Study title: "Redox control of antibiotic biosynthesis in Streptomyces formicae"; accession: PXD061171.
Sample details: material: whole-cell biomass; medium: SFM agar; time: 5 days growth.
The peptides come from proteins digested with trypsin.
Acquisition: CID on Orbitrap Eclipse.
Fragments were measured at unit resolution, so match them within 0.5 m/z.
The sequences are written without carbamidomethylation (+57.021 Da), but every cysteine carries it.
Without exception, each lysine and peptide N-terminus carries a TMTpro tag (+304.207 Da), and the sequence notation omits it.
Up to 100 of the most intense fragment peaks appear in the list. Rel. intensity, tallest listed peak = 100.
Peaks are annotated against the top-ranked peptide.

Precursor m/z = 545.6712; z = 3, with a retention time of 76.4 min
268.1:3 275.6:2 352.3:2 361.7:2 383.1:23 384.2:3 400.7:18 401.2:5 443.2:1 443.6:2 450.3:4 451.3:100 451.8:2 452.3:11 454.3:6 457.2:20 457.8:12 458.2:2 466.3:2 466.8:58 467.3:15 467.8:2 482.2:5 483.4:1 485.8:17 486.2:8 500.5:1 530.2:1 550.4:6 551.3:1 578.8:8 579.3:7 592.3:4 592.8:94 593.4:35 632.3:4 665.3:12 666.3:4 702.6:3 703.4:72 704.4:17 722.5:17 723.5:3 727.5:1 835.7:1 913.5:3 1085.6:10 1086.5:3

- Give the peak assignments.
  451.3 is y1 | 550.4 is y2 | 665.3 is y3 | 722.5 is y4 | 466.8 is y6^2+ | 632.3 is b3 | 703.4 is b4 | 400.7 is b5^2+ | 913.5 is b6 | 457.2 is b6^2+ | 485.8 is b7^2+ | 1085.6 is b8 | 592.8 is b9^2+ | 551.3 is y2 13C | 666.3 is y3 13C | 723.5 is y4 13C | 1086.5 is b8 13C

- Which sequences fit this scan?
  IDVAPIGDVK
How sure: high
Alternatives: none close

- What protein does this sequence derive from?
  Putative nucleotide sugar-1-phosphate transferase (KY5_7127, A0A291QL22), residues 221 to 230; the same sequence is also encoded elsewhere (other genes: 1).